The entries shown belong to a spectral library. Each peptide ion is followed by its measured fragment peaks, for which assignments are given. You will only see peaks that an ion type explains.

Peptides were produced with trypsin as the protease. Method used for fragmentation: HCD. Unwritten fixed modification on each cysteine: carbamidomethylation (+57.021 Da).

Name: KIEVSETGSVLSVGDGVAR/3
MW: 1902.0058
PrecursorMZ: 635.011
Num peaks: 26
159.113 10 internal VS-CO
175.120 13 y1
183.113 3 internal LS-H2O
187.107 6 internal VS
201.123 9 internal LS
217.082 4 internal SE
246.155 5 y2
371.228 4 b3
402.246 46 y4
457.233 6 b9-H2O++
470.297 6 b4
517.274 14 y5
557.266 5 y6-NH3
574.295 100 y6
673.362 44 y7
686.372 9 b6
760.395 87 y8
787.419 4 b7
844.437 8 b8
855.470 5 y9-H2O
873.481 31 y9
913.463 32 b9-H2O
931.475 31 b9
1012.529 18 b10-H2O
1030.545 25 b10
1212.641 5 b12-H2O
Match confidence: 99%

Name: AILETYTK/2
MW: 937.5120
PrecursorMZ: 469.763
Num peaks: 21
147.113 13 y1
157.134 100 a2
185.128 29 b2
215.139 11 internal LE-CO
230.150 7 y2-H2O
237.123 8 internal TY-CO
243.134 13 internal LE
247.107 4 internal TY-H2O
248.160 28 y2
265.118 8 internal TY
326.171 10 internal LET-H2O
344.182 14 internal LET
348.153 4 internal TYT-H2O
366.168 4 internal TYT
411.224 15 y3
494.260 5 y4-H2O
512.272 37 y4
623.302 10 y5-H2O
641.313 28 y5
736.386 7 y6-H2O
754.398 79 y6
Match confidence: 99%

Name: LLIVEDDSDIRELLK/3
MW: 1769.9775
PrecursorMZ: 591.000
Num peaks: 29
147.113 21 y1
185.165 37 internal IV-CO
199.180 100 a2
201.123 12 internal VE-CO
213.159 18 internal IV
227.175 71 b2
229.118 12 internal VE
243.134 6 internal EL
260.196 14 y2
340.259 7 b3
386.257 9 y6++
487.287 10 y8++
544.801 11 y9++
602.311 15 y10++
657.831 12 y11-H2O++
666.834 35 y11++
667.336 38 y11++ 13C
716.369 56 y12++
771.511 24 y6
772.911 34 y13++
773.410 37 y13++ 13C
886.538 5 y7
973.567 17 y8
1088.592 14 y9
1203.615 26 y10
1314.649 8 y11-H2O
1332.663 33 y11
1431.734 6 y12
1432.743 8 y12 13C
Match confidence: 99%

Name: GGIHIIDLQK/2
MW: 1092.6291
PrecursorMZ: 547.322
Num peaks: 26
147.113 48 y1
201.123 7 internal ID-CO
223.156 31 internal IH-CO
229.117 14 internal ID
242.149 8 internal LQ
251.150 36 internal IH
257.161 22 y2-H2O
258.145 37 y2-NH3
275.172 16 y2
337.198 51 a4
342.202 17 internal IID
364.236 6 internal IHI
365.193 100 b4
388.255 34 y3
433.758 64 y7++
450.283 44 a5
478.276 70 b5
503.284 22 y4
591.362 26 b6
599.345 7 y5-NH3
616.366 56 y5
706.387 95 b7
729.449 57 y6
791.481 16 a8
819.474 39 b8
866.511 19 y7
Match confidence: 99%